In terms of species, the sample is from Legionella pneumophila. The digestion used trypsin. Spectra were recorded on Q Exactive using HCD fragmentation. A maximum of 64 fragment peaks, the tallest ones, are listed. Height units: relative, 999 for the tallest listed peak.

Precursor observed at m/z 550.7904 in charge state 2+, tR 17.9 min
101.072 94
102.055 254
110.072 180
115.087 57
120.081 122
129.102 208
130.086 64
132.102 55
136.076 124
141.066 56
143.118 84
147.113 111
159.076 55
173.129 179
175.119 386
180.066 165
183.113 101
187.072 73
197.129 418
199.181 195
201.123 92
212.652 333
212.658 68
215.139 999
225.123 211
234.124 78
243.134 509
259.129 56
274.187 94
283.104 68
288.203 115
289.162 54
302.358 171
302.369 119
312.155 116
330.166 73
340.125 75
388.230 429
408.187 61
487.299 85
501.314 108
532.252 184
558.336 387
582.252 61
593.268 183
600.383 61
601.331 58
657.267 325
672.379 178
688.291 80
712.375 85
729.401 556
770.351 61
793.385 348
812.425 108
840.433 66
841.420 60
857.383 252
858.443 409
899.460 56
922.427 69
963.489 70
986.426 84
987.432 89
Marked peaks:
mz,ion
175.119,y1+ +R
274.187,y2+ +V
388.230,y3+ +N
501.314,y4+ +I
558.336,y5+ +G
672.379,y6+ +N
729.401,y7+ +G
858.443,y8+ +E
243.134,b2+ +EL
712.375,y7-NH3+
840.433,y8-H2O+
841.420,y8-NH3+
225.123,b2-H2O+
582.252,b6-H2O+
102.055,a1+
215.139,a2+
159.076,internal EG-CO
187.072,internal EG
Peptide candidates:
* ELEGNGINVR (near certain, 99%)
Modified residues: none
Monoisotopic mass: 1099.5622 Da
Error: +3.7 ppm
Cleavages seen: 8 of 9
Species: Legionella pneumophila
Precursor neutral mass: 1099.566 Da
Stretches of unproven order: E1-L2